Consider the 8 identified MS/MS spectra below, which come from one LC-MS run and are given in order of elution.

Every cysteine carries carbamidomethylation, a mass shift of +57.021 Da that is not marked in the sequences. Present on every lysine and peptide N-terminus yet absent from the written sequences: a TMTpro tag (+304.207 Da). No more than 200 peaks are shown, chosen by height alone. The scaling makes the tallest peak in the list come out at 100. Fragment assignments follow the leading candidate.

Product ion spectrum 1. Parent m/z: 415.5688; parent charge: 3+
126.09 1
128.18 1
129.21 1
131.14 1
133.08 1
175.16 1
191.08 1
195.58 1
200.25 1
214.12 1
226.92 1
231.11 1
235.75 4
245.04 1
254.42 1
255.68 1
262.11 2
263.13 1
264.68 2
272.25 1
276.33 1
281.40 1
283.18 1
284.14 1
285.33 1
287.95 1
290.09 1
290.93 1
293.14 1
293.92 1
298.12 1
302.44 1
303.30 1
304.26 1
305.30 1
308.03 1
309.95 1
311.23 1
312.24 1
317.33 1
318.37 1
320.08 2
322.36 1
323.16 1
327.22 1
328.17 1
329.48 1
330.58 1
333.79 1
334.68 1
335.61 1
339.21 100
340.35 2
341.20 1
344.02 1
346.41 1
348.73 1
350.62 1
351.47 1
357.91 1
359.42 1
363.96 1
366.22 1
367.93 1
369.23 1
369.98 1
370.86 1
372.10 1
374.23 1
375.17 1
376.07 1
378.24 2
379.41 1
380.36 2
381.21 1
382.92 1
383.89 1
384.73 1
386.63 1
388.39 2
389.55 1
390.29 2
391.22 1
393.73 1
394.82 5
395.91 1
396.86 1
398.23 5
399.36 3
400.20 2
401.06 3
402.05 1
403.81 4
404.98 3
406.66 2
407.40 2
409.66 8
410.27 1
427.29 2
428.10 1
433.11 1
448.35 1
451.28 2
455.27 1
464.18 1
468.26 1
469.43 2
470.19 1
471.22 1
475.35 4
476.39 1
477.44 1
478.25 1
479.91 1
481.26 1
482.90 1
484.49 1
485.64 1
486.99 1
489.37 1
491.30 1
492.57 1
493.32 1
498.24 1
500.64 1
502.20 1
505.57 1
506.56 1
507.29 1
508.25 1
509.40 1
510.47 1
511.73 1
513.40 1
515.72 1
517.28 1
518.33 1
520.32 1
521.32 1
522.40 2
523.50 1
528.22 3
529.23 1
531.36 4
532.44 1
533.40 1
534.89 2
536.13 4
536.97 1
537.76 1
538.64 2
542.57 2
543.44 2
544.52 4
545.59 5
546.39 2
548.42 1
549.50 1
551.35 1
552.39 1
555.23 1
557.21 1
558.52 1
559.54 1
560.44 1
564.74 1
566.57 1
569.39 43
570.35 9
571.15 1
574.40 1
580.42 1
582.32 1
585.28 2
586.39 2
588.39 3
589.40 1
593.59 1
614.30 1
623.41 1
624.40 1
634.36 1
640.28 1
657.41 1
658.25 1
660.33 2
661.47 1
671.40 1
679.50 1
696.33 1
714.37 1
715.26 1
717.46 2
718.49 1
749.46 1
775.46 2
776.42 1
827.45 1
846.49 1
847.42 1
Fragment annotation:
ion	m/z
precursor-H2O+++	409.66
b7++	536.13
b2	531.36
y4++	235.75
b4	775.46
y5	585.28
b2 isotope	532.44
b4 isotope	776.42
Matches:
- ILEDAHSR, fairly confident
Precursor neutral mass: 1243.685 Da

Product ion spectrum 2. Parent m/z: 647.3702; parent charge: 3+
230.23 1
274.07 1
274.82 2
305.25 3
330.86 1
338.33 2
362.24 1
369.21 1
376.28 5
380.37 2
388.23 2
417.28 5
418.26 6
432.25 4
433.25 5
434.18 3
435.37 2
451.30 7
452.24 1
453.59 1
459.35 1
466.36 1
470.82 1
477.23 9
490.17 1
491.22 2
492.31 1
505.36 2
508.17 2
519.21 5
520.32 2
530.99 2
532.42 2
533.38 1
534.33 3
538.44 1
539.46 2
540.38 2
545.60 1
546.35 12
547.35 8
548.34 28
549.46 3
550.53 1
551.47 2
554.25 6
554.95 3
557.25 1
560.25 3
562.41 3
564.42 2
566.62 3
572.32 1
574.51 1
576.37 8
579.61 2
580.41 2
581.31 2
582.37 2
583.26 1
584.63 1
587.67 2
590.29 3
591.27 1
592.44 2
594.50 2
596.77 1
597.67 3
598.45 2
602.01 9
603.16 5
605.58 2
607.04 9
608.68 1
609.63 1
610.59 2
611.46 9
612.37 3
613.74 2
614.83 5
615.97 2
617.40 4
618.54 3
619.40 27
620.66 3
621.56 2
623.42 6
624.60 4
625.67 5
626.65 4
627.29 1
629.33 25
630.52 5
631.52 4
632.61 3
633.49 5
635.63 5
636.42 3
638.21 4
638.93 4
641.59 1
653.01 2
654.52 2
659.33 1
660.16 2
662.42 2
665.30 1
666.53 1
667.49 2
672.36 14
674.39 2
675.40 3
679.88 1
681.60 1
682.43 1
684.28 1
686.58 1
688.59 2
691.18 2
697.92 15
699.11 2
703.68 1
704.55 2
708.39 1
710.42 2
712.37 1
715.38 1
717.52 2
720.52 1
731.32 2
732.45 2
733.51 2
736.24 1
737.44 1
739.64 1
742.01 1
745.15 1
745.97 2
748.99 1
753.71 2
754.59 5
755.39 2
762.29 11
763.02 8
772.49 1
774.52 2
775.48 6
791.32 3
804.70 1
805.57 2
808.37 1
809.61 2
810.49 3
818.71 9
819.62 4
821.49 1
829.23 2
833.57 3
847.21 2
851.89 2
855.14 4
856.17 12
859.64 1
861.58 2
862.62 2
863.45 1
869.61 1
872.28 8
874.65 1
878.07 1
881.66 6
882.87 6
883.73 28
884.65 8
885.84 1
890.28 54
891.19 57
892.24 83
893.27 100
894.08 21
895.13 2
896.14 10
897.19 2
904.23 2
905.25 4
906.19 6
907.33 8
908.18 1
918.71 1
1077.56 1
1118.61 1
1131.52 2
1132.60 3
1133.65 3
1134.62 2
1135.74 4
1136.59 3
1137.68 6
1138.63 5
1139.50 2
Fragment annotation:
ion	m/z
b10++	883.73
y9++ or b7++	697.92
y4 or b2	546.35
b8++	762.29
b1	433.25
b3	617.40
b5	833.57
y5	675.40
Matches:
- QIASEKEEIER, fairly confident
Precursor neutral mass: 1939.089 Da

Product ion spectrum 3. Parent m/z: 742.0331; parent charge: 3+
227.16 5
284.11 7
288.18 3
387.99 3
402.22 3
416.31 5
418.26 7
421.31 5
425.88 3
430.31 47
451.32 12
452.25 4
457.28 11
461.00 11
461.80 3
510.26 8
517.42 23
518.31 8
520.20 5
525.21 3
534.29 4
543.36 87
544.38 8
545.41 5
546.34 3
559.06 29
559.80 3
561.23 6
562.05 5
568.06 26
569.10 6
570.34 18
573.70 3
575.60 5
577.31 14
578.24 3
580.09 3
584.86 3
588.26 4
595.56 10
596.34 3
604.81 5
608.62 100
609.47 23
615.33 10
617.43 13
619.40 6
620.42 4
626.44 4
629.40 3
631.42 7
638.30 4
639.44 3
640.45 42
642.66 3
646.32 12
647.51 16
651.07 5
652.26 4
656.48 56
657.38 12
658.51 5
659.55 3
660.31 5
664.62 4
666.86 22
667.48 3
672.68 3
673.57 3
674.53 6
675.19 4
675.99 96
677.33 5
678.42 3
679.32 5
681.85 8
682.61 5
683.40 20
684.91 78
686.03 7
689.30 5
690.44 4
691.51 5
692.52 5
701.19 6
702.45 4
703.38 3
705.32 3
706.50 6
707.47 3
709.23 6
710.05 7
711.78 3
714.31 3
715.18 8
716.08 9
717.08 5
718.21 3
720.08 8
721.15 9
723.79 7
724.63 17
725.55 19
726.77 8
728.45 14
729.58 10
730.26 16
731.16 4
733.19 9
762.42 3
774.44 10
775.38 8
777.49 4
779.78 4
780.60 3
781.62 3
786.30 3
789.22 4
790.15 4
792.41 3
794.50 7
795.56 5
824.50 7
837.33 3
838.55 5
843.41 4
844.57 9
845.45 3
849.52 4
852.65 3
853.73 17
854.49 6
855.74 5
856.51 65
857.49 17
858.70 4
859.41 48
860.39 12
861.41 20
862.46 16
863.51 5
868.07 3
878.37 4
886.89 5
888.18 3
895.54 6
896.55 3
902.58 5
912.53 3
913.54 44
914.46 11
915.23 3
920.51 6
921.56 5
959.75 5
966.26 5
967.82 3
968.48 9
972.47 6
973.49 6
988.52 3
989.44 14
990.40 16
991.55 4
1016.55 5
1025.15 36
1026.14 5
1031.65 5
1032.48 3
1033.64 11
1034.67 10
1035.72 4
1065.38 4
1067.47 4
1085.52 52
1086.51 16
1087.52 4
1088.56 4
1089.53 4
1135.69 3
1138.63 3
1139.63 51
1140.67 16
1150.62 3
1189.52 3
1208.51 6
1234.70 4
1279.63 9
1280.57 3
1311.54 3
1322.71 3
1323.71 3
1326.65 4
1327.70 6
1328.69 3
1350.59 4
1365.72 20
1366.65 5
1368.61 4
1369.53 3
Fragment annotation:
ion	m/z
y13-H2O++	675.99
y10++	543.36
y13++	684.91
b4	856.51
y12++	656.48
y10	1085.52
b7	1139.63
y8	859.41
y8++	430.31
b5	913.54
b9	1365.72
b9++	683.40
b4 isotope	857.49
y10 isotope	1086.51
b7 isotope	1140.67
y5	577.31
b3	728.45
y8 isotope	860.39
b5 isotope	914.46
b2	615.33
b9 isotope	1366.65
y4	520.20
y13	1368.61
y12	1311.54
y5 isotope	578.24
y9	988.52
y6	705.32
y7	762.42
y13 isotope	1369.53
Matches:
- FYLQGPEPEPGQGTEDR, fairly confident
Precursor neutral mass: 2223.077 Da

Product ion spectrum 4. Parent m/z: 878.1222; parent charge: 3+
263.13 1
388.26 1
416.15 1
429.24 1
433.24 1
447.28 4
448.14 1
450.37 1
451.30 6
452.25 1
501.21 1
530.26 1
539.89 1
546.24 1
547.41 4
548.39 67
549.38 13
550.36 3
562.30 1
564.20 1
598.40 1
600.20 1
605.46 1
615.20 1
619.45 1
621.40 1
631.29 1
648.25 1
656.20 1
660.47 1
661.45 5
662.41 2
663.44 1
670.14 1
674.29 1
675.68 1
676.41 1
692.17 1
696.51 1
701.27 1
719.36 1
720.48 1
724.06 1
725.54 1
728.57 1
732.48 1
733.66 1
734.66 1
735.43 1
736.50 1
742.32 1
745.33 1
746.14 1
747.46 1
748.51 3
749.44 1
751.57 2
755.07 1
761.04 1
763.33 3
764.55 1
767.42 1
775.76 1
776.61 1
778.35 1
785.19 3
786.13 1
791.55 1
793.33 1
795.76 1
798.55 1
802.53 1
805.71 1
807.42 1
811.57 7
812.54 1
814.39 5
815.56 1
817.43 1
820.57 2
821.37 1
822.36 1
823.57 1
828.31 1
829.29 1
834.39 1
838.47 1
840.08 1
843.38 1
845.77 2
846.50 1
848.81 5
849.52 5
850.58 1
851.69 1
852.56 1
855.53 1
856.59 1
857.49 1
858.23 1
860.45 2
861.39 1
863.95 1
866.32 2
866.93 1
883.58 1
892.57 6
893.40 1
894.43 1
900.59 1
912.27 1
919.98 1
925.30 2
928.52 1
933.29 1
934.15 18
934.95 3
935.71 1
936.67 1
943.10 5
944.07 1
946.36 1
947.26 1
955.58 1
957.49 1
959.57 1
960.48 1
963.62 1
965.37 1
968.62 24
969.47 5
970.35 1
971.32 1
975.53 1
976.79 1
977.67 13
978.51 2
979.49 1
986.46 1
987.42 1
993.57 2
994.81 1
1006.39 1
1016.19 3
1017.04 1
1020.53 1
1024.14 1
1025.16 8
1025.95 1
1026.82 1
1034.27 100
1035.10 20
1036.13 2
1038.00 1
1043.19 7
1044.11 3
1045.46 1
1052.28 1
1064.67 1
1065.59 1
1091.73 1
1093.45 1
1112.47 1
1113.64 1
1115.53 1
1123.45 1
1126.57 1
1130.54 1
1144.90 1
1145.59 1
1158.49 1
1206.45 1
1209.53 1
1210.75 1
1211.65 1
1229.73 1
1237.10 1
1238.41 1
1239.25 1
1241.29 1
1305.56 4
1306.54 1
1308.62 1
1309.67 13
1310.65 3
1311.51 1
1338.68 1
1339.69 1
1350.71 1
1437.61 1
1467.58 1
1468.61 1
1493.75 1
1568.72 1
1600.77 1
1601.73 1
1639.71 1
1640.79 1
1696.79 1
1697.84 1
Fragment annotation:
ion	m/z
b17-H2O++	1034.27
y2	548.39
b15-H2O++	934.15
b16-H2O++	977.67
y2 isotope	549.38
b12-H2O++	811.57
b17++	1043.19
y1	451.30
b14++	892.57
y5	849.52
b15++	943.10
y3	661.45
b13++	848.81
y4	748.51
y3 isotope	662.41
y4 isotope	749.44
y1 isotope	452.25
y5 isotope	850.58
Matches:
- EELMSSDLEETAGSTSIPK, confident
Precursor neutral mass: 2631.345 Da

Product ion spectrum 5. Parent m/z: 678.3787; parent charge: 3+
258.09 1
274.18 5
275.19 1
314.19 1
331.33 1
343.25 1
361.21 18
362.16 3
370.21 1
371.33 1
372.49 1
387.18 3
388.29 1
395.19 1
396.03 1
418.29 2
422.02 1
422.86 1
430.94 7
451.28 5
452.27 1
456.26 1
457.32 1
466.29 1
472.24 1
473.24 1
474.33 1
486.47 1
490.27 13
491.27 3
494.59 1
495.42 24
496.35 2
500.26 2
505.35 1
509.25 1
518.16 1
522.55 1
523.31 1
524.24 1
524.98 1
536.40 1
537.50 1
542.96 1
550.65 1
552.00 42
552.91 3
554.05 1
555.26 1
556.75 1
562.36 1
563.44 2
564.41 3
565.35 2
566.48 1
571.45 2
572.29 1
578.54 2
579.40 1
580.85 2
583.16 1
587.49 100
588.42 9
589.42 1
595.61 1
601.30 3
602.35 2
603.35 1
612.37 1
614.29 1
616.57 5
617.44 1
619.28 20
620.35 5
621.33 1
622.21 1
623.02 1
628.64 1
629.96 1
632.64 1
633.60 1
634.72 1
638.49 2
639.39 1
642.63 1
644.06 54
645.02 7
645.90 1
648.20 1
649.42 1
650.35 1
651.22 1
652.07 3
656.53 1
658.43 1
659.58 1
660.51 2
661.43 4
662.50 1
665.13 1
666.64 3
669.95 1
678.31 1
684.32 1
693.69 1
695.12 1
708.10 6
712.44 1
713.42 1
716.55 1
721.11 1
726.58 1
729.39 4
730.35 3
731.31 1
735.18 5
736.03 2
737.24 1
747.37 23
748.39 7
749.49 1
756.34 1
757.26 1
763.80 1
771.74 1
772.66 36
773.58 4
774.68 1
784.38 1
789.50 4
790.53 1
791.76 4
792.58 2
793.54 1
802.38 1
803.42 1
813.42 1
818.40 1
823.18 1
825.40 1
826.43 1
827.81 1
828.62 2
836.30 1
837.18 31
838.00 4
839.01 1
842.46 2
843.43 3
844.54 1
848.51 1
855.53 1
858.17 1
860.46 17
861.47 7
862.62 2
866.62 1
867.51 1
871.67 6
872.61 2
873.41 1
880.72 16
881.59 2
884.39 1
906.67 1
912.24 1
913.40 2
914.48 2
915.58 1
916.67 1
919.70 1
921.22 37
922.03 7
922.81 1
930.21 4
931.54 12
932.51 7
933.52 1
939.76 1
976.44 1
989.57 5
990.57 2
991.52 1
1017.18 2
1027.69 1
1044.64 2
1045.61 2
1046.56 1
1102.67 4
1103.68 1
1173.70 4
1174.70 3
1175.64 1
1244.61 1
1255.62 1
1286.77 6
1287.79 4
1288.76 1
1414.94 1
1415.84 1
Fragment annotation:
ion	m/z
y10++ or b9++	587.49
b10++	644.06
b8++	552.00
b15-H2O++	921.22
b12++	772.66
b13++	837.18
b7++	495.42
y6	747.37
y5	619.28
y3	361.21
y7	860.46
b14++	880.72
y4	490.27
y8	931.54
y6 isotope	748.39
y7 isotope	861.47
y8 isotope	932.51
b10	1286.77
b11++	708.10
y5 isotope	620.35
b7	989.57
y2	274.18
y6-H2O	729.39
b15++	930.21
b10 isotope	1287.79
b5	789.50
b4	661.43
b8	1102.67
y5-H2O	601.30
y3 isotope	362.16
y4 isotope	491.27
b7 isotope	990.57
y9	1044.64
y9 isotope	1045.61
b8 isotope	1103.68
b5 isotope	790.53
b4 isotope	662.50
Matches:
- LSGVQAELALQEESVR, confident
Precursor neutral mass: 2032.114 Da

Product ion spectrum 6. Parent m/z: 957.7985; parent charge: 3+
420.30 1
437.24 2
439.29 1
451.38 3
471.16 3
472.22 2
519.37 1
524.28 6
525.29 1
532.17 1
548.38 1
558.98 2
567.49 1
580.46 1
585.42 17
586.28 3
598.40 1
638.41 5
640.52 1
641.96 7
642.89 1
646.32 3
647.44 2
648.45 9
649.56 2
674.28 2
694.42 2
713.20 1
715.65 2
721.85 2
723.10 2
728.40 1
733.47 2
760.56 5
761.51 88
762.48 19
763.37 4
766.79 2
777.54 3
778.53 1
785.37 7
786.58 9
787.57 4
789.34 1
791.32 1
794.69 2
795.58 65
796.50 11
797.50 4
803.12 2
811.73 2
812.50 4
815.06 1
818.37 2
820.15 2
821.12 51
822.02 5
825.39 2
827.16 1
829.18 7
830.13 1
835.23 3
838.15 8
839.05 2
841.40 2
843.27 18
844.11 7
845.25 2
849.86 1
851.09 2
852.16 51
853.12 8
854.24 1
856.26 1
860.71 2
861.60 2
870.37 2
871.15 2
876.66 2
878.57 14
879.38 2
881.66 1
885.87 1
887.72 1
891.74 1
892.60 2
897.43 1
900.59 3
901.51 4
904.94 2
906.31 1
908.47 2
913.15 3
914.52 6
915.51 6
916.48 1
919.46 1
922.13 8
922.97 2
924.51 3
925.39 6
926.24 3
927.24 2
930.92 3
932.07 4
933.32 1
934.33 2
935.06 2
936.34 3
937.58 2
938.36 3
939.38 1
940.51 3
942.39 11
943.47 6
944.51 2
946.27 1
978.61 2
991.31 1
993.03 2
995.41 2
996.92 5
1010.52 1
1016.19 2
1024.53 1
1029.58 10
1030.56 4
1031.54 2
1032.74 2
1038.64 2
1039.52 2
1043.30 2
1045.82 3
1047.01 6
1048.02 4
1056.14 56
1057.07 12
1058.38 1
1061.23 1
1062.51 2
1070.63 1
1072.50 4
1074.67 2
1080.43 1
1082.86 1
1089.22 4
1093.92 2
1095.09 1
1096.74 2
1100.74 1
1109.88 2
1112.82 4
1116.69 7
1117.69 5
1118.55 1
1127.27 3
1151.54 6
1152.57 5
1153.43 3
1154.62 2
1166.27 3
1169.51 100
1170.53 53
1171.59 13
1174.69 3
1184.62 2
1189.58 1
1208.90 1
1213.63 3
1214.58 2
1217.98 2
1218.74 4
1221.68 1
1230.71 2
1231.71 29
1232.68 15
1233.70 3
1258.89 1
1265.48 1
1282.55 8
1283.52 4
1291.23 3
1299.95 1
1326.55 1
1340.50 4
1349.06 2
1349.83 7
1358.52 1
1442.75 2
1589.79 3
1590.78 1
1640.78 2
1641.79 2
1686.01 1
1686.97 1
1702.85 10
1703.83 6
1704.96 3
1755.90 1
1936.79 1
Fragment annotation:
ion	m/z
y10	1169.51
b4	761.51
b12++	795.58
y19++	1056.14
y10 isotope	1170.53
b13++	852.16
y14++	821.12
b9	1231.71
b4 isotope	762.48
b13-H2O++ or b13-NH3++	843.27
y10++	585.42
b9 isotope	1232.68
y15++	878.57
b7	1029.58
b13	1702.85
b12-H2O++	786.58
b3	648.45
y16++	922.13
y11	1282.55
y11++	641.96
b8	1116.69
y6	785.37
b6	915.51
b13 isotope	1703.83
y4	524.28
y10-H2O	1151.54
y5	638.41
y9	1072.50
y11 isotope	1283.52
b7 isotope	1030.56
b19++	1174.69
b9-H2O	1213.63
b12	1589.79
y14	1640.78
y14 isotope	1641.79
b11++	721.85
b3 isotope	649.56
b9-H2O isotope	1214.58
b12 isotope	1590.78
b6 isotope	916.48
y4 isotope	525.29
Matches:
- TLEIPGNSDPNM[+15.9949]IPDGDFNSYVR, confident
Precursor neutral mass: 2870.374 Da

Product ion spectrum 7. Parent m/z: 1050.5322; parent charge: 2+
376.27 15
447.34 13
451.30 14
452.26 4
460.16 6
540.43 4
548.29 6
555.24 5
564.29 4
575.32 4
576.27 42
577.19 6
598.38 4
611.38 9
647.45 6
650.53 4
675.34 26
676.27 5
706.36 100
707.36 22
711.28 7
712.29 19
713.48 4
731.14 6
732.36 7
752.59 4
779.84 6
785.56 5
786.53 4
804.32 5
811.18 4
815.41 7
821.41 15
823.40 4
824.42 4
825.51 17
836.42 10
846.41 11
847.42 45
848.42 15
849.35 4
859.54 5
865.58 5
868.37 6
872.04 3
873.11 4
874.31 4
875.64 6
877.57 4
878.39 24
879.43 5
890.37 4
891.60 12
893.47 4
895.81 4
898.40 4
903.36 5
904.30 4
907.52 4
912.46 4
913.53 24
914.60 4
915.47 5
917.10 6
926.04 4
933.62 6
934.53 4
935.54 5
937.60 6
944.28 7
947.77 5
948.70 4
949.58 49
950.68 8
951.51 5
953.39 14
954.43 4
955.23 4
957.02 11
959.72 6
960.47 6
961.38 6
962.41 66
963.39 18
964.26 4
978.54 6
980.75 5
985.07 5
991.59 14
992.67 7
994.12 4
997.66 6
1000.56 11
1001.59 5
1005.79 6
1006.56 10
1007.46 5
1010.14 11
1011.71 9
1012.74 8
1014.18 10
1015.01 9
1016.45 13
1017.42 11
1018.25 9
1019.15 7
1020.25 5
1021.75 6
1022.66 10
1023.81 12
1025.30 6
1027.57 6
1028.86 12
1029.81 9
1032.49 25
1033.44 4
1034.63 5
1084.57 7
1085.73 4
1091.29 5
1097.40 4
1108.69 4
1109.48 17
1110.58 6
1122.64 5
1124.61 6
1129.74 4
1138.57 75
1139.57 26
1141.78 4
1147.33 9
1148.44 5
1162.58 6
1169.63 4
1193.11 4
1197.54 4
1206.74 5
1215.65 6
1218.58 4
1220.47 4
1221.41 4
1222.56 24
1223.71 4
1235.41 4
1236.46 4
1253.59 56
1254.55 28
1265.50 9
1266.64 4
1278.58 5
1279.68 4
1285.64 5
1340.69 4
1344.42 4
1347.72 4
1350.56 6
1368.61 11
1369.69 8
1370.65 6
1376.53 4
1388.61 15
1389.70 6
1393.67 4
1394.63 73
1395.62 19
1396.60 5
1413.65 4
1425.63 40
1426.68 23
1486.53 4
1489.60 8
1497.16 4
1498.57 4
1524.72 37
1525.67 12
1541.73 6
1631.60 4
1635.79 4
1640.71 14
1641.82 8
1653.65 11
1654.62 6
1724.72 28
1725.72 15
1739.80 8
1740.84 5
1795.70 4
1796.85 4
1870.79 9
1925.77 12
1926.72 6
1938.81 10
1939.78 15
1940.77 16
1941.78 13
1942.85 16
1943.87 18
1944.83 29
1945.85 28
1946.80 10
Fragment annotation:
ion	m/z
y6	706.36
y10	1138.57
b11	1394.63
b7	962.41
y11	1253.59
b6	847.42
b3	576.27
y13	1425.63
y14	1524.72
y16	1724.72
y11 isotope	1254.55
y10 isotope	1139.57
b4	675.34
b9	1222.56
y8	878.39
y13 isotope	1426.68
y6 isotope	707.36
b11 isotope	1395.62
b7 isotope	963.39
b8	1109.48
y16 isotope	1725.72
b6 isotope	848.42
b1	376.27
y7	821.41
y9	991.59
b13	1640.71
b2	447.34
b16	1925.77
y14 isotope	1525.67
y12	1368.61
y15	1653.65
y12 isotope	1369.69
b14	1739.80
b13 isotope	1641.82
b5	732.36
y9 isotope	992.67
y15 isotope	1654.62
b16 isotope	1926.72
b8 isotope	1110.58
a4	647.45
y12-H2O	1350.56
b12	1541.73
a3	548.29
b3 isotope	577.19
y4	460.16
b4 isotope	676.27
y8 isotope	879.43
b14 isotope	1740.84
y7-NH3	804.32
b11-H2O	1376.53
y15-H2O	1635.79
b9 isotope	1223.71
Matches:
- AAEVGDDFLGDFVVGER, confident
Precursor neutral mass: 2099.050 Da

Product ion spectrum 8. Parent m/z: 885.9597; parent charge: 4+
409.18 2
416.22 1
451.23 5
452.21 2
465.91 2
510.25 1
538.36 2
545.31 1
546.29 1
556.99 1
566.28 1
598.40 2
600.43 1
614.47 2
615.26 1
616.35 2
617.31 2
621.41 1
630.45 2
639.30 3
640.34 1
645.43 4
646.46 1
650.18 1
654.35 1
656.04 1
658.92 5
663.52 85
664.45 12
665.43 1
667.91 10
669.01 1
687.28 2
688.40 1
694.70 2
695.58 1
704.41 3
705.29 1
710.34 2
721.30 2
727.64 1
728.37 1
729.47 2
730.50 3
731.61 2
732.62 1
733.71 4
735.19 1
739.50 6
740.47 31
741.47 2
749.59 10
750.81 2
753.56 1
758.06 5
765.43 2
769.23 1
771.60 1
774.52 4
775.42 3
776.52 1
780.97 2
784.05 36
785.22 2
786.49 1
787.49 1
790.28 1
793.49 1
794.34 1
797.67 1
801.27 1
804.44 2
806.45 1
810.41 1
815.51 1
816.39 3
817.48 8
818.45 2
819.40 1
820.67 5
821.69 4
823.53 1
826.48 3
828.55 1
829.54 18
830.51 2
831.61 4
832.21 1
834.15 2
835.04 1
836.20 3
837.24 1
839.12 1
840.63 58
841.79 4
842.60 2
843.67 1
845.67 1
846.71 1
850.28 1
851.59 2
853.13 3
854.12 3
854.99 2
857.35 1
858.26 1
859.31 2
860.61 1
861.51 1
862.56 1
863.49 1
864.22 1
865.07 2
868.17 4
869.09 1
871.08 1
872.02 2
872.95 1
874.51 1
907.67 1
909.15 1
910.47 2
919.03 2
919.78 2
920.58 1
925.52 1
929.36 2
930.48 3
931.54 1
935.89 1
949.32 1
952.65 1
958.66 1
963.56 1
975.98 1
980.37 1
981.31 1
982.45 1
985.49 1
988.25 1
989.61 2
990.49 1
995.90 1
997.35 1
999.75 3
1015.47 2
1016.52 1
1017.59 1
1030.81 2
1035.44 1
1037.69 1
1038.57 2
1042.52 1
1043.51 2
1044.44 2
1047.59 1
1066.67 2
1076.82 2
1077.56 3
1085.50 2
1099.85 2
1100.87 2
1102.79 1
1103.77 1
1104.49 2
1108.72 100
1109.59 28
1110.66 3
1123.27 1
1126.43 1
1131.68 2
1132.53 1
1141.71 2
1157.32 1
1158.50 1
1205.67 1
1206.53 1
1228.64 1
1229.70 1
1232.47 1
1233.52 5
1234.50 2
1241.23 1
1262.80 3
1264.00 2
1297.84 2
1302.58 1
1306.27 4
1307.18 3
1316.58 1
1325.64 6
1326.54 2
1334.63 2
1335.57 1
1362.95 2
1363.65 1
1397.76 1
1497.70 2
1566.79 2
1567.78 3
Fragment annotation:
ion	m/z
b17++	1108.72
y13++	663.52
y15++	784.05
b5	817.48
y13	1325.64
y24++	1306.27
b4	704.41
y8	816.39
y16++	853.13
b6	930.48
y15	1567.78
y23++	1262.80
b5 isotope	818.45
y9	929.36
y13 isotope	1326.54
b6 isotope	931.54
b4 isotope	705.29
Matches:
- QAEAILSNQEYTLAHLEPPDSLEAAEAGIR, confident
Precursor neutral mass: 3539.810 Da

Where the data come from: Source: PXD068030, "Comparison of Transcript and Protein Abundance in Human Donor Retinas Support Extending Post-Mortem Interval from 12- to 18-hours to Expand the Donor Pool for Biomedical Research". In terms of species, the sample is from Homo sapiens. Recorded for this sample: material: retina (macular punch inferior to fovea); mixed in multiplex: post-mortem interval 12 h and 18 h, 7 donors; fraction: high pH fraction 21% acetonitrile. The digesting enzyme was trypsin. The measurements used Orbitrap Eclipse as the mass spectrometer and CID for fragmentation. The fragment scans are low resolution (about ±0.5 m/z).